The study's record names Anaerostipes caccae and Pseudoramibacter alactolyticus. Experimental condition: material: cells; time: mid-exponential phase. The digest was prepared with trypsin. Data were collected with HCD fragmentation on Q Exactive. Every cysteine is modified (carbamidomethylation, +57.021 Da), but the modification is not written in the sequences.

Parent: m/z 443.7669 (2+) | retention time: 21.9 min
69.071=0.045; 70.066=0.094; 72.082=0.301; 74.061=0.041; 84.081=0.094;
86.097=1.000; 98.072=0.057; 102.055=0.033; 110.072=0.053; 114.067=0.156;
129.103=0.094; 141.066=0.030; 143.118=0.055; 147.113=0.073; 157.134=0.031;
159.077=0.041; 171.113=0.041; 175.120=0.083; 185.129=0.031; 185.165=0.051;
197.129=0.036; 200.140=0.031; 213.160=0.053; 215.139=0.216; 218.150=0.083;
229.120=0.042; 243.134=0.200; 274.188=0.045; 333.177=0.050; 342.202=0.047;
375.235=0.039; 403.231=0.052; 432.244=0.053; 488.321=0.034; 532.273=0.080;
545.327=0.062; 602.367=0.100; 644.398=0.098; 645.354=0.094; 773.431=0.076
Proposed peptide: IEVIVDAK
Confidence in the match: secure
Modified residues: none; Error: +2.4 ppm; Explained intensity: 66%; Bonds covered: 6 of 7; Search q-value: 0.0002; Measured neutral mass: 885.519 Da; Order taken from the database: I1-E2
Interpreted peaks: 86.097 (imm L/I), 72.082 (imm V), 215.139 (a2), 243.134 (b2), 644.398 (y6), 84.081 (imm K-NH3), 129.103 (y1-H2O), 218.150 (y2), 147.113 (y1), 545.327 (y5), 432.244 (y4), 213.160 (int(VI)), 185.165 (int(VI-CO)), 333.177 (y3), 342.202 (b3), 229.120 (int(EV)), 102.055 (imm E), 200.140 (y2-H2O)